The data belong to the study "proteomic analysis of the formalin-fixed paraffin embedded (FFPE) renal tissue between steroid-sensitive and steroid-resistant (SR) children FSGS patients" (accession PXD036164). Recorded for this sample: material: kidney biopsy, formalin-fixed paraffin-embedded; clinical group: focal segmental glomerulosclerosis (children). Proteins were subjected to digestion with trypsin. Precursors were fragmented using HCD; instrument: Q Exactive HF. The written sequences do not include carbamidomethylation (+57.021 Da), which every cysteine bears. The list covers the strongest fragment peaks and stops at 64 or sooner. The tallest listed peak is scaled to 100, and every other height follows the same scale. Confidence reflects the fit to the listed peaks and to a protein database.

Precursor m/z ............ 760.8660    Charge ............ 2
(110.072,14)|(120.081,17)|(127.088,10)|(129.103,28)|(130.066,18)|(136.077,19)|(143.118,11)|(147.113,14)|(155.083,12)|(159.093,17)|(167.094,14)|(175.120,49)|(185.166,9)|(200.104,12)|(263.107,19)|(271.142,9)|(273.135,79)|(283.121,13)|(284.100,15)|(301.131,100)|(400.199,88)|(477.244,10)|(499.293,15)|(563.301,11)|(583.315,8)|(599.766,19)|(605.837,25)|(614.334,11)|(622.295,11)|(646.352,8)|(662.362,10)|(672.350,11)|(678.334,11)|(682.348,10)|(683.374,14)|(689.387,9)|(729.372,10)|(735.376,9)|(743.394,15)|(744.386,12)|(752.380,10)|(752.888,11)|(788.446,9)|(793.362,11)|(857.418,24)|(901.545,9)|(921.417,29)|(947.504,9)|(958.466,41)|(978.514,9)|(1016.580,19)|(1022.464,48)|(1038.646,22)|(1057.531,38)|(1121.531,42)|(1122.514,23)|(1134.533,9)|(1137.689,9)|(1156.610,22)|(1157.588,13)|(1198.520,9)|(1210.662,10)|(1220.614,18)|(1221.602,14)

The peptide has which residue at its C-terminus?
It is arginine (R).

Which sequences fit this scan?
NWVVTGADDM[+15.9949]QIR
ID confidence: 0.99

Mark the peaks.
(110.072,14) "?"|(120.081,17) "?"|(127.088,10) "?"|(129.103,28) "?"|(130.066,18) "?"|(136.077,19) "?"|(143.118,11) "?"|(147.113,14) "?"|(155.083,12) "?"|(159.093,17) "immonium W"|(167.094,14) "?"|(175.120,49) "y1"|(185.166,9) "?"|(200.104,12) "?"|(263.107,19) "?"|(271.142,9) "?"|(273.135,79) "a2"|(283.121,13) "b2-H2O"|(284.100,15) "b2-NH3"|(301.131,100) "b2"|(400.199,88) "b3"|(477.244,10) "?"|(499.293,15) "?"|(563.301,11) "y4"|(583.315,8) "?"|(599.766,19) "?"|(605.837,25) "?"|(614.334,11) "y5-CH4SO"|(622.295,11) "?"|(646.352,8) "?"|(662.362,10) "?"|(672.350,11) "?"|(678.334,11) "y5"|(682.348,10) "?"|(683.374,14) "?"|(689.387,9) "?"|(729.372,10) "?"|(735.376,9) "?"|(743.394,15) "?"|(744.386,12) "?"|(752.380,10) "?"|(752.888,11) "?"|(788.446,9) "?"|(793.362,11) "y6"|(857.418,24) "y8-CH4SO"|(901.545,9) "?"|(921.417,29) "y8"|(947.504,9) "?"|(958.466,41) "y9-CH4SO"|(978.514,9) "?"|(1016.580,19) "?"|(1022.464,48) "y9"|(1038.646,22) "?"|(1057.531,38) "y10-CH4SO"|(1121.531,42) "y10"|(1122.514,23) "?"|(1134.533,9) "?"|(1137.689,9) "?"|(1156.610,22) "y11-CH4SO"|(1157.588,13) "?"|(1198.520,9) "?"|(1210.662,10) "?"|(1220.614,18) "y11"|(1221.602,14) "?"